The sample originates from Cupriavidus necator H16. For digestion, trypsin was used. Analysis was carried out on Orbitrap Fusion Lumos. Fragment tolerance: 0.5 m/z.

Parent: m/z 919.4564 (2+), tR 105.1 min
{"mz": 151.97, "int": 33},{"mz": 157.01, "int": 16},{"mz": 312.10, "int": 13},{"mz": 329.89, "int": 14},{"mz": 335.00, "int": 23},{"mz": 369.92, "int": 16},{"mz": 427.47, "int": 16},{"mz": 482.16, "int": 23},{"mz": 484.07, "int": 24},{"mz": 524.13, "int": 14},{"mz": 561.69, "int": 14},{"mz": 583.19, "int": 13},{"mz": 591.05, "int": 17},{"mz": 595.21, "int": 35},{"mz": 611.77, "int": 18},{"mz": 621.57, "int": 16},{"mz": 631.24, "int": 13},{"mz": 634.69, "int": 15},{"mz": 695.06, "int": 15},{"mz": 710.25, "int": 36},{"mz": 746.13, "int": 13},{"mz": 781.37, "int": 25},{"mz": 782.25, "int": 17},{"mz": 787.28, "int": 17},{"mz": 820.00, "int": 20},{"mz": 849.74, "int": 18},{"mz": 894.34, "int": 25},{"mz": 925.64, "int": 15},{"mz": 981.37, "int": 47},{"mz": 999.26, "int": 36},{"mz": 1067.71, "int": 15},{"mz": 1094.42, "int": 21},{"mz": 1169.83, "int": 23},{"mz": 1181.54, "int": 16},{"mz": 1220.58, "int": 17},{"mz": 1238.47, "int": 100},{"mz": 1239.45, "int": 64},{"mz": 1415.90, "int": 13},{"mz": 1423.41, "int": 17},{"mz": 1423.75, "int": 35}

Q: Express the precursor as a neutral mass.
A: By the relation M = (m/z − 1.00728) × 2, M is 1836.898 Da.

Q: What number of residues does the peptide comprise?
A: It contains 19 residues.

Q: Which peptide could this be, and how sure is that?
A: VNGGSNAGSLSLADLGSYR 99%

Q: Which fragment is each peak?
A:
- y1-H2O+, 157.01
- y4+, 482.16
- b7-NH3+, 583.19
- y5+, 595.21
- y6+, 710.25
- y7+, 781.37
- y8+, 894.34
- y9+, 981.37
- y10+, 1094.42
- y11+, 1181.54
- y12-H2O+, 1220.58
- y12+, 1238.47
- y12+ iso1, 1239.45
- y14+, 1423.75

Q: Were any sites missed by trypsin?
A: None present.